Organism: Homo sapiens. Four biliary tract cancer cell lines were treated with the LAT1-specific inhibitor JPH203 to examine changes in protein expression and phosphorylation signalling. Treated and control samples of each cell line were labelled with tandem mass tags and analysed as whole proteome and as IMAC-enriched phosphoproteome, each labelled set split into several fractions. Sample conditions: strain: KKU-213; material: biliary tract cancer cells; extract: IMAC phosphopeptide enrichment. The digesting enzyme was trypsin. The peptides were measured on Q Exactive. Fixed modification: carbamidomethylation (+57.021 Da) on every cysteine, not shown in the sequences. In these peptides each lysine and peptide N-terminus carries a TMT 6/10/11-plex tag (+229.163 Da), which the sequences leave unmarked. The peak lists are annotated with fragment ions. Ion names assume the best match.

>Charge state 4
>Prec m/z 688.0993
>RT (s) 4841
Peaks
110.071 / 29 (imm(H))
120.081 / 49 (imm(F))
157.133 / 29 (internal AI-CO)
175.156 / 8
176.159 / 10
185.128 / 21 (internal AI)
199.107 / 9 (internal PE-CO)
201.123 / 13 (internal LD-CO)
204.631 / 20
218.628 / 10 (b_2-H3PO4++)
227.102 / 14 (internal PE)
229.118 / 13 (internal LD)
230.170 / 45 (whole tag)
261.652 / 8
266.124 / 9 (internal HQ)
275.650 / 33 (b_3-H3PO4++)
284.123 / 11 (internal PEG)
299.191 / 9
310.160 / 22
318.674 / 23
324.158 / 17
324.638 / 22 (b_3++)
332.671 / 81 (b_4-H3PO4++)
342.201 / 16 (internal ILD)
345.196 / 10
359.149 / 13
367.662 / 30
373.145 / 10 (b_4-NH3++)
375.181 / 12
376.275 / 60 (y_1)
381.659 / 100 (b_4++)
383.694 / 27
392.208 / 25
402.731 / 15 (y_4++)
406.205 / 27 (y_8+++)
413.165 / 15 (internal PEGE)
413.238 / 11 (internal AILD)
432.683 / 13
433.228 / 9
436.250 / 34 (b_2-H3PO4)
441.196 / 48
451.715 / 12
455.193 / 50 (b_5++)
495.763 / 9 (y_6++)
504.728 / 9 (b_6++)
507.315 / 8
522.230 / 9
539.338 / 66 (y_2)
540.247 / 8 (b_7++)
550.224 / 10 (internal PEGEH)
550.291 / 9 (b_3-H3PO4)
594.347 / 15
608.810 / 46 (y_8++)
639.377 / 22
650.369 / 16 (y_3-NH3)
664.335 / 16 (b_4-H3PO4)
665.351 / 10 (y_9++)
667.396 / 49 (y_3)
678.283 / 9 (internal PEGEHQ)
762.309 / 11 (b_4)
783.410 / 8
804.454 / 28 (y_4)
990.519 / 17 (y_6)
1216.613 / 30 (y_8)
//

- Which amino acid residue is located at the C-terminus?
  Lysine, K.

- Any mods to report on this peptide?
  Yes. Present: phosphorylation on S1.

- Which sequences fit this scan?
  S(+79.97)HNNFVAILDLPEGEHQYK [confident, 99%]